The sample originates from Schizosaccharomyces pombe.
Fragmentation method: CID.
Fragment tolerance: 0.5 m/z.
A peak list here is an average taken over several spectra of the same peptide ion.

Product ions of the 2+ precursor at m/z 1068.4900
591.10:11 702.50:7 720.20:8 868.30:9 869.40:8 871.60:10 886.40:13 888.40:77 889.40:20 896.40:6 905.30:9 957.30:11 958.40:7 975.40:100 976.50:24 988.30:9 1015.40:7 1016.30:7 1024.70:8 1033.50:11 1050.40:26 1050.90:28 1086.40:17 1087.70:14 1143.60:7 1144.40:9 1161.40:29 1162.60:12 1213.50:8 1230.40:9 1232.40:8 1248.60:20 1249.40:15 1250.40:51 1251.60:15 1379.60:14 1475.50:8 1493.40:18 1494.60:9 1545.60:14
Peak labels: 975.40 -> y9; 888.40 -> y8; 1250.40 -> y11; 1161.40 -> b10; 976.50 -> y9 iso1; 1248.60 -> b11; 889.40 -> y8 iso1; 1493.40 -> y13; 1086.40 -> y10-NH3; 1251.60 -> y11 iso1; 1249.40 -> b11 iso1; 1545.60 -> b14; 1379.60 -> y12; 886.40 -> b8; 1162.60 -> b10 iso1; 1033.50 -> b9; 591.10 -> y5; 957.30 -> y9-H2O; 1230.40 -> b11-H2O; 1144.40 -> b10-NH3; 1494.60 -> y13 iso1; 868.30 -> b8-H2O; 720.20 -> y6; 1232.40 -> y11-H2O; 1015.40 -> b9-H2O; 702.50 -> y6-H2O; 1143.60 -> b10-H2O
Candidates, best first:
* VLDDSLNEFQSPAENTNDK, probability 99%
Mods: none
Chemical formula: C89H138N24O37
Protein's organism: Schizosaccharomyces pombe
Order taken from the database: V1-L6, P12-A13, N15-K19